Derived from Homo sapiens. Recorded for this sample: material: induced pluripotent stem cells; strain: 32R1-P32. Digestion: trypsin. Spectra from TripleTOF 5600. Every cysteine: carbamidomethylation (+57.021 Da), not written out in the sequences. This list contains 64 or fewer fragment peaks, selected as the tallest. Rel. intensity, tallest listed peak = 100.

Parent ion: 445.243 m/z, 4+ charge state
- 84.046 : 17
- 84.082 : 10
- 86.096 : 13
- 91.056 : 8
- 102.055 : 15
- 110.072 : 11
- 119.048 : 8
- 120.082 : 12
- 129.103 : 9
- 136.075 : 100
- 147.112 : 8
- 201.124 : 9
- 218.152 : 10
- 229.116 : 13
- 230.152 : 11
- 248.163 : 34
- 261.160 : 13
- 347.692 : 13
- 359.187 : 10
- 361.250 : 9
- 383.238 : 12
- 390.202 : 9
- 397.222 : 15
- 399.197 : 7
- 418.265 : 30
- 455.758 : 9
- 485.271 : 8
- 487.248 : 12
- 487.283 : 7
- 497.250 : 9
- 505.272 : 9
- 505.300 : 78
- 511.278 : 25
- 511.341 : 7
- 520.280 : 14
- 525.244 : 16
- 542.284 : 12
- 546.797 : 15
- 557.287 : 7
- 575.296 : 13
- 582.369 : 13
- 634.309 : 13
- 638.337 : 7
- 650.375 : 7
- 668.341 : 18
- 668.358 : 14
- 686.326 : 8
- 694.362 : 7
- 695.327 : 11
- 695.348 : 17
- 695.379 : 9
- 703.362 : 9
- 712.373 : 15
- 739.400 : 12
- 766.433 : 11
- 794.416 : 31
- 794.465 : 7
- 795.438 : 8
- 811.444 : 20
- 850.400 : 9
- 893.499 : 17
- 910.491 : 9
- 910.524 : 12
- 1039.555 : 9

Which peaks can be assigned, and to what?
imm L/I 86.10
imm E 102.06
imm H 110.07
y(1)-H2O 129.10
imm Y 136.08
y(1) 147.11
y(4)-NH3++ 201.12
int VE 229.12
y(2)-H2O 230.15
y(2) 248.16
b(6)-H2O++ 347.69
y(3) 361.25
b(7)-H2O++ 397.22
y(4) 418.27
b(8)++ 455.76
y(5)-H2O 487.28
y(5) 505.30
b(9)-H2O++ 511.28
b(9)++ 520.28
b(4)-NH3 525.24
b(10)-H2O++ 546.80
b(5)-NH3 638.34
y(6) 668.36
b(6)-H2O 694.36
b(6)-NH3 695.35
b(6) 712.37
y(7) 739.40
b(7)-NH3 794.42
b(7) 811.44
b(8)-NH3 893.50
b(8) 910.52
b(9) 1039.56

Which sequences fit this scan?
QLYHLGVVEAYSGLTK (99%)

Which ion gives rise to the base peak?
For m/z 136.075, the assignment is imm Y: the immonium ion of tyrosine.

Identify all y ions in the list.
y1, y2, y3, y4, y5, y6 and y7.

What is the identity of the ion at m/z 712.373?
Ion b(6) is the peak at m/z 712.373: the first 6 residues (QLYHLG), charge 1+.

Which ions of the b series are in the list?
b6, b7, b8 and b9.